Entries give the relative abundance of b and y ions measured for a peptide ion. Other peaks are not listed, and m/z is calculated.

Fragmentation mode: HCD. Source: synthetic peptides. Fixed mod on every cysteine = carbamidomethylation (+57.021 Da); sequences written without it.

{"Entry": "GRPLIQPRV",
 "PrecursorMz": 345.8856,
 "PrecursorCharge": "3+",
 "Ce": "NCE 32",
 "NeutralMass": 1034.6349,
 "peak_list": [[118.086,6,"y1"],[186.124,5,"y3^2"],[214.130,21,"b2"],[274.187,9,"y2"],[311.183,6,"b3"],[371.240,95,"y3"],[424.267,100,"b4"],[499.299,28,"y4"],[537.351,25,"b5"],[612.383,2,"y5"]]}

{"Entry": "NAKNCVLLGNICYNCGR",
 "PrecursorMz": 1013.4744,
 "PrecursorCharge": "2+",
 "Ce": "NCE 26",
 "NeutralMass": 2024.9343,
 "peak_list": [[186.087,4,"b2"],[314.182,7,"b3"],[392.171,4,"y3"],[428.225,13,"b4"],[506.214,5,"y4"],[588.256,9,"b5"],[669.277,8,"y5"],[687.324,20,"b6"],[800.408,17,"b7"],[829.308,27,"y6"],[913.492,28,"b8"],[920.934,45,"y15^2"],[942.392,10,"y7"],[956.453,12,"y16^2"],[1056.435,19,"y8"],[1084.557,6,"b10"],[1113.456,100,"y9"],[1197.641,8,"b11"],[1226.541,51,"y10"],[1339.625,53,"y11"],[1438.693,17,"y12"],[1598.724,17,"y13"],[1712.767,30,"y14"],[1840.861,5,"y15"]]}

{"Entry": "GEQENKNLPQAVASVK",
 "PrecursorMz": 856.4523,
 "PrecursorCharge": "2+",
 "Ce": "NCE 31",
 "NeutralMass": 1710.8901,
 "peak_list": [[147.113,14,"y1"],[187.071,7,"b2"],[246.181,11,"y2"],[315.130,14,"b3"],[333.213,23,"y3"],[404.250,43,"y4"],[444.173,11,"b4"],[503.319,14,"y5"],[558.215,6,"b5"],[569.778,9,"b10^2"],[574.356,13,"y6"],[577.848,3,"y11^2"],[605.297,23,"b11^2"],[634.870,7,"y12^2"],[654.831,8,"b12^2"],[686.310,6,"b6"],[690.349,6,"b13^2"],[699.391,5,"y13^2"],[702.414,3,"y7"],[733.865,3,"b14^2"],[763.420,15,"y14^2"],[799.467,100,"y8"],[800.353,12,"b7"],[827.942,3,"y15^2"],[912.551,26,"y9"],[913.437,40,"b8"],[1026.594,40,"y10"],[1138.549,5,"b10"],[1154.689,13,"y11"],[1209.586,7,"b11"],[1268.732,11,"y12"],[1308.654,8,"b12"],[1379.691,5,"b13"],[1397.775,6,"y13"],[1466.723,2,"b14"]]}

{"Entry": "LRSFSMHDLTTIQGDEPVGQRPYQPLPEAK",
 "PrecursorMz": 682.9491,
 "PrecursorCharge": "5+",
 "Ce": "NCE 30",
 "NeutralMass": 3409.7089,
 "peak_list": [[147.113,9,"y1"],[218.150,29,"y2"],[327.695,2,"y6^2"],[347.193,2,"y3"],[430.216,3,"b7^2"],[444.245,56,"y4"],[468.243,1,"b12^3"],[487.729,38,"b8^2"],[504.293,1,"b4"],[527.291,57,"y14^3"],[529.936,2,"b14^3"],[544.271,25,"b9^2"],[568.279,1,"b15^3"],[570.305,3,"y15^3"],[594.795,22,"b10^2"],[599.833,3,"y10^2"],[645.319,44,"b11^2"],[654.382,21,"y6"],[663.862,5,"y11^2"],[670.341,3,"y18^3"],[692.373,70,"y12^2"],[701.861,14,"b12^2"],[722.365,7,"b6"],[741.907,30,"y13^2"],[765.890,19,"b13^2"],[790.433,100,"y14^2"],[794.401,6,"b14^2"],[851.914,18,"b15^2"],[854.954,7,"y15^2"],[859.424,6,"b7"],[912.468,4,"y16^2"],[916.436,15,"b16^2"],[940.979,13,"y17^2"],[974.451,7,"b8"],[1005.008,3,"y18^2"],[1042.557,2,"y9"],[1087.535,3,"b9"],[1188.583,2,"b10"],[1289.631,2,"b11"],[1402.715,2,"b12"]]}

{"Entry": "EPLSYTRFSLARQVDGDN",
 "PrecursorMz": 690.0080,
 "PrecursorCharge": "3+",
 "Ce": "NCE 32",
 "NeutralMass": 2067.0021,
 "peak_list": [[133.061,100,"y1"],[227.103,29,"b2"],[248.088,19,"y2"],[340.187,5,"b3"],[420.136,15,"y4"],[519.205,5,"y5"],[597.811,6,"b10^2"],[633.330,6,"b11^2"],[711.380,9,"b12^2"],[739.871,33,"y13^2"],[775.410,7,"b13^2"],[821.403,37,"y14^2"],[864.919,82,"y15^2"],[874.401,25,"y8"],[882.457,19,"b15^2"],[910.968,9,"b16^2"],[921.461,45,"y16^2"],[987.485,7,"y9"]]}

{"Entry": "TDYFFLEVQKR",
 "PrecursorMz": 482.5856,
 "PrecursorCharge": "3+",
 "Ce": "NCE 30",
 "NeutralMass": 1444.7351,
 "peak_list": [[175.119,58,"y1"],[217.082,70,"b2"],[380.145,15,"b3"],[431.272,15,"y3"],[460.272,95,"y7^2"],[530.341,46,"y4"],[533.806,74,"y8^2"],[615.338,76,"y9^2"],[659.383,100,"y5"],[672.851,23,"y10^2"],[772.468,97,"y6"],[919.536,89,"y7"]]}

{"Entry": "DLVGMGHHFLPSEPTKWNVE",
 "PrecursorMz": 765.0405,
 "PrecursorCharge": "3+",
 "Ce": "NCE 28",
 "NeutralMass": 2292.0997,
 "peak_list": [[148.060,41,"y1"],[229.118,100,"b2"],[247.129,19,"y2"],[328.187,20,"b3"],[361.172,3,"y3"],[385.208,16,"b4"],[424.198,8,"b8^2"],[437.227,30,"y7^2"],[497.732,53,"b9^2"],[516.249,5,"b5"],[545.264,3,"y9^2"],[547.251,11,"y4"],[554.274,61,"b10^2"],[593.791,77,"y10^2"],[602.800,7,"b11^2"],[646.316,7,"b12^2"],[650.333,8,"y11^2"],[675.346,9,"y5"],[710.329,14,"b7"],[710.838,21,"b13^2"],[759.364,22,"b14^2"],[776.394,9,"y6"],[847.388,21,"b8"],[860.926,8,"y14^2"],[873.446,75,"y7"],[889.436,15,"y15^2"],[954.957,7,"y16^2"],[966.975,8,"b17^2"],[983.467,67,"y17^2"],[994.456,26,"b9"],[1002.489,10,"y8"],[1023.996,16,"b18^2"],[1033.002,35,"y18^2"],[1073.531,8,"b19^2"],[1089.521,16,"y9"],[1089.544,16,"y19^2"],[1107.540,70,"b10"],[1186.574,46,"y10"],[1420.668,4,"b13"]]}

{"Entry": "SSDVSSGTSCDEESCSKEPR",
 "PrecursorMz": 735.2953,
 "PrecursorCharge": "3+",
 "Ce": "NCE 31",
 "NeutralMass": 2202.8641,
 "peak_list": [[175.071,11,"b2"],[272.172,33,"y2"],[290.098,61,"b3"],[389.167,9,"b4"],[401.214,6,"y3"],[476.199,4,"b5"],[616.341,6,"y5"],[698.777,7,"y11^2"],[742.293,20,"y12^2"],[776.372,5,"y6"],[792.817,10,"y13^2"],[821.328,25,"y14^2"],[863.404,14,"y7"],[864.844,39,"y15^2"],[908.360,100,"y16^2"],[957.894,16,"y17^2"],[992.447,6,"y8"],[1015.407,14,"y18^2"],[1121.489,5,"y9"],[1236.516,5,"y10"],[1396.547,5,"y11"],[1483.579,5,"y12"]]}